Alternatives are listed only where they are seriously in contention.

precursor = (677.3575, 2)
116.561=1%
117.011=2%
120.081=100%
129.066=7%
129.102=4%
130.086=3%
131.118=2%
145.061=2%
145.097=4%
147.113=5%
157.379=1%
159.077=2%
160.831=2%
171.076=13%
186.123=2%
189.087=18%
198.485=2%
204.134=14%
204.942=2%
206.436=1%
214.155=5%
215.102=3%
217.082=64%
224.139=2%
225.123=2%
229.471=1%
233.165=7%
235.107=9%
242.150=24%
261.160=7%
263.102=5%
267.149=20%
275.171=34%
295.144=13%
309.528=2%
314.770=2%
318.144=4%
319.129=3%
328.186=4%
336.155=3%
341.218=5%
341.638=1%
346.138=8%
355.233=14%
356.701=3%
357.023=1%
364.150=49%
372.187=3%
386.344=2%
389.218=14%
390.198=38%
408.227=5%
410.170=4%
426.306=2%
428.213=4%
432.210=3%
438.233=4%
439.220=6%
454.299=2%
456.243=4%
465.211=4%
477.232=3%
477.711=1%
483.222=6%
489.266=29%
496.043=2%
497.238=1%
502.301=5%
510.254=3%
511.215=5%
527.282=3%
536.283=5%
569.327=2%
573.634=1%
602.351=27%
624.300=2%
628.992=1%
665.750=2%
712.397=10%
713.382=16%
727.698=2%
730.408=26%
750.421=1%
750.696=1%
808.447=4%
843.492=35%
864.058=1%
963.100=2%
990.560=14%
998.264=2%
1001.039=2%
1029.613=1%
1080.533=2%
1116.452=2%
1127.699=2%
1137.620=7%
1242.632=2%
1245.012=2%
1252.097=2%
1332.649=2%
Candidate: TDFFLQLVDAGK [0.99]
Modifications: none | Formula: C63H96N14O19 | Intensity explained: 85% | From protein: Leucine-rich PPR motif-containing protein, mitochondrial (LRPPRC, P42704) | Location: 1255-1266 | Organism: Homo sapiens | Precursor neutral mass: 1352.700 Da | Residues whose order the peaks leave open: T1-D2
Peak annotations: 120.081 (imm(F)) | 217.082 (b2) | 364.150 (b3) | 390.198 (y4) | 843.492 (y8) | 275.171 (y3) | 489.266 (y5) | 602.351 (y6) | 730.408 (y7) | 242.150 (internal LQ) | 267.149 (internal FF-CO) | 189.087 (a2) | 713.382 (y7-NH3) | 990.560 (y9) | 204.134 (y2) | 389.218 (internal FLQ) | 355.233 (internal LQL) | 295.144 (internal FF) | 712.397 (y7-H2O) | 235.107 (internal DF-CO) | 346.138 (b3-H2O) | 1137.620 (y10) | 233.165 (internal FL-CO) | 261.160 (internal FL) | 129.066 (internal AG) | 483.222 (a4) | 147.113 (y1) | 214.155 (internal LQ-CO) | 341.218 (internal QLV) | 263.102 (internal DF) | 502.301 (internal FLQL) | 511.215 (b4) | 536.283 (internal FFLQ) | 408.227 (internal FFL) | 410.170 (internal DFF) | 328.186 (internal LVD) | 129.102 (y1-H2O) | 456.243 (internal QLVD) | 372.187 (y4-H2O) | 130.086 (y1-NH3) | 336.155 (a3) | 356.701 (y7-H2O++) | 215.102 (internal VD) | 624.300 (b5) | 186.123 (y2-H2O) | 454.299 (internal LQLV)

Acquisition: Biological source: Homo sapiens. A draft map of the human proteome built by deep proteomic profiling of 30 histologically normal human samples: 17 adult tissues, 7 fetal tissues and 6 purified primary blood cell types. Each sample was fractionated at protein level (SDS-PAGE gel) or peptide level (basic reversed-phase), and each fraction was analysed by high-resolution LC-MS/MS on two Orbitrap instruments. Sample details: clinical group: histologically normal; time: adult; material: B cells; extract: basic reversed-phase peptide fractionation; method: basic reversed-phase fractionation, LTQ Orbitrap Elite; fraction: 02. Fragmented by HCD.